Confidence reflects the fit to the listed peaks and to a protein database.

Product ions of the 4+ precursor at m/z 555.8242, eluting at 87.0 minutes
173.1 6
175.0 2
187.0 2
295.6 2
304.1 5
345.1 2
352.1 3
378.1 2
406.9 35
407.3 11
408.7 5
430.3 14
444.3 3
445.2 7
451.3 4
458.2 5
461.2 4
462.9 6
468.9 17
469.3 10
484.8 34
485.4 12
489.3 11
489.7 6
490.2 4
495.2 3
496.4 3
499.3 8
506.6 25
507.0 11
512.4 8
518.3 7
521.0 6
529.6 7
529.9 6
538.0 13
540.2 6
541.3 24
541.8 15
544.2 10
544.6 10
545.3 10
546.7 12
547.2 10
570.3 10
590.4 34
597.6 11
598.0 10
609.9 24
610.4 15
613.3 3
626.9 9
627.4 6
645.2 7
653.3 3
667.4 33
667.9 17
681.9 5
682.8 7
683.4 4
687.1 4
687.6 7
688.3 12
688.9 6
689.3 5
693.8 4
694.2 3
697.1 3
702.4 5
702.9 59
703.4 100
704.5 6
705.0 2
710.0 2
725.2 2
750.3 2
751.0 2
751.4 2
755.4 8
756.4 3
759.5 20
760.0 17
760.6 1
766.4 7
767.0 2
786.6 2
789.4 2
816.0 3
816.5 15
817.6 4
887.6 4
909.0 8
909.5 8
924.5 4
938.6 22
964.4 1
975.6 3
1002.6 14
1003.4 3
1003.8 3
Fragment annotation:
- b(4), 703.4
- y(13)^2, 702.9
- y(11)^3, 406.9
- b(3), 590.4
- y(9)^2, 484.8
- y(12)^2, 667.4
- y(11)^2, 609.9
- y(10)^2, 541.3
- y(14)^2, 759.5
- b(5), 816.5
- b(7), 1002.6
- y(4), 430.3
- y(15)^3, 544.6
- y(5), 545.3
- b(8)^2, 570.3
- b(14)^3, 598.0
- b(9)^2, 626.9
- y(7), 755.4
- b(4) iso1, 704.5
- b(5) iso1, 817.6
- b(2), 461.2
- b(6), 887.6
- y(15)^2, 816.0
- y(7) iso1, 756.4
Assignment: [TMTpro]-VGELLADHLGRPLDAALR (prob. 0.99)
PTMs: a TMTpro tag on the N-terminus
Molecular formula: C92[13C]7H167N27[15N]2O28
Calculated mass: 2219.2711 Da
Share of listed intensity explained: 50%
Protein: Transcriptional regulator, TetR family (KY5_1580c, A0A291Q4Y7)
Residues the ladder does not order: V1-G2, G10-R11, P12-L13, A15-R18

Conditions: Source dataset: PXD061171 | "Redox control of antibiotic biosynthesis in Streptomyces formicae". Sample source (organism): Streptomyces formicae. Experimental condition: material: whole-cell biomass; medium: SFM agar; time: 5 days growth. Digestion enzyme: trypsin. Spectra were recorded on Orbitrap Eclipse using CID fragmentation. Fragment masses are of low resolution, good to about 0.5 m/z.